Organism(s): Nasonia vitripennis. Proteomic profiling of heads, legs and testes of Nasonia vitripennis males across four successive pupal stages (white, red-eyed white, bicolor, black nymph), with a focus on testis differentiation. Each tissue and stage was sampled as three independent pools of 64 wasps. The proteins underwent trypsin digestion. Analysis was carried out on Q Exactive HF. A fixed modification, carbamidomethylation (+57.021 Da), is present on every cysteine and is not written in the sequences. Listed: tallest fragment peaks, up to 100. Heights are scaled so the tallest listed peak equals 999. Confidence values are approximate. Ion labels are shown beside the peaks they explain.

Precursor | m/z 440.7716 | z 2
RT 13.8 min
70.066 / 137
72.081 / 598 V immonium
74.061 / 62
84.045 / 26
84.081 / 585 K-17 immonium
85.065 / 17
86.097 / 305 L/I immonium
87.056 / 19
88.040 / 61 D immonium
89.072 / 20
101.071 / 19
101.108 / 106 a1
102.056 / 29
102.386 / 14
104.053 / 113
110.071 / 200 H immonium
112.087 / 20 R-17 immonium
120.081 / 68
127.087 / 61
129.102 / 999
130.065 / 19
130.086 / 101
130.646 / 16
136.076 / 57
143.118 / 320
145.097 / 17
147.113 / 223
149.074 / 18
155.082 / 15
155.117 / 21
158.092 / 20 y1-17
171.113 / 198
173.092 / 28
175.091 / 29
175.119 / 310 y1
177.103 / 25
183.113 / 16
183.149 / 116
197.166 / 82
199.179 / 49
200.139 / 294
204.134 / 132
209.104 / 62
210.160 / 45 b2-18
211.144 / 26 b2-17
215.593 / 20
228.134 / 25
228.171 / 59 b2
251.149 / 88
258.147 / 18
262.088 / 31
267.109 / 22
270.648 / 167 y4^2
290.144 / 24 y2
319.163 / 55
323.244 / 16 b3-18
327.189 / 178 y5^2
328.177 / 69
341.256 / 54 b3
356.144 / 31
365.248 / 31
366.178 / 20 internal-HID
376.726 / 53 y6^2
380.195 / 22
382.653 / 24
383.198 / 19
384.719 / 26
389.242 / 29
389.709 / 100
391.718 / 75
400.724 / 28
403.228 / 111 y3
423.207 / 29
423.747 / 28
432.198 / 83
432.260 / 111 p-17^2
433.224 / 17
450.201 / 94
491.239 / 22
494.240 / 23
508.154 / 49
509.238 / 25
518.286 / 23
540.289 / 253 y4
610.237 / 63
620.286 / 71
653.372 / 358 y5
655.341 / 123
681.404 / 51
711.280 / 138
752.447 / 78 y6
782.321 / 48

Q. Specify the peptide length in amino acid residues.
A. It has 7 residues.

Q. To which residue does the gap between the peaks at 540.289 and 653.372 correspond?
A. The two peaks differ by 113.083; this matches leucine or isoleucine (L/I), residue mass 113.084.

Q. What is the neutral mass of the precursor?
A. (m/z − 1.00728) × 2 = 879.529 Da.

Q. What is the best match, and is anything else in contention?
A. KVLHIDR - 99%
Likely also present: VATCMDGK (2+, m/z 441.20): y1 147.113, b2 171.113, y2 204.134, y3 319.163, y4 450.201, y6 711.280, y7 782.321